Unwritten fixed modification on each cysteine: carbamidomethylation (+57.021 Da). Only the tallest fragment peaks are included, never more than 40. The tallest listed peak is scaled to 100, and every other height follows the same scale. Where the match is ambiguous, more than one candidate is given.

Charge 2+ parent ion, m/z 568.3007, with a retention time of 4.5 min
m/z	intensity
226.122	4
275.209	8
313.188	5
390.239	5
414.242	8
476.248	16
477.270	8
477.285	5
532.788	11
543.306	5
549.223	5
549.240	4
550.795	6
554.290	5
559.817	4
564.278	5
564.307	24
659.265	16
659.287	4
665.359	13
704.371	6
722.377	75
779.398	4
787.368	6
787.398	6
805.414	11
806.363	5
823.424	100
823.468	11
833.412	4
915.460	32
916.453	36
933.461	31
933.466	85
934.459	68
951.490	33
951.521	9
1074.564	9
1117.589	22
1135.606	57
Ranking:
1. ALQTGTSSDKK [high, 99%]
Chemical formula: C46H82N14O19
Calculated monoisotopic mass: 1134.5881 Da
Error: -1.1 ppm
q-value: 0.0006
Specificity: one end was not made by the enzyme
Residues whose order the peaks leave open: none
Ions assigned:
275.209 → y2
313.188 → b3
390.239 → y3
414.242 → b4
476.248 → y9++
477.270 → y4
532.788 → y10++
554.290 → b6-H2O
564.307 → y5
665.359 → y6
704.371 → y7-H2O
722.377 → y7
805.414 → y8-H2O
823.424 → y8
933.466 → y9-H2O
934.459 → y9-NH3
951.490 → y9
1135.606 → prec

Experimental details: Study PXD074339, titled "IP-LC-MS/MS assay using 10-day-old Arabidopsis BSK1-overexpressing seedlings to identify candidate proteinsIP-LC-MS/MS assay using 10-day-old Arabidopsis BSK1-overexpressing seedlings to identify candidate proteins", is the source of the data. The sample material stems from Arabidopsis thaliana. Sample details: material: seedlings; time: 10 days; extract: anti-GFP immunoprecipitation. Peptides were produced with trypsin as the protease. Instrument used: timsTOF Pro. Fragmentation used: CID.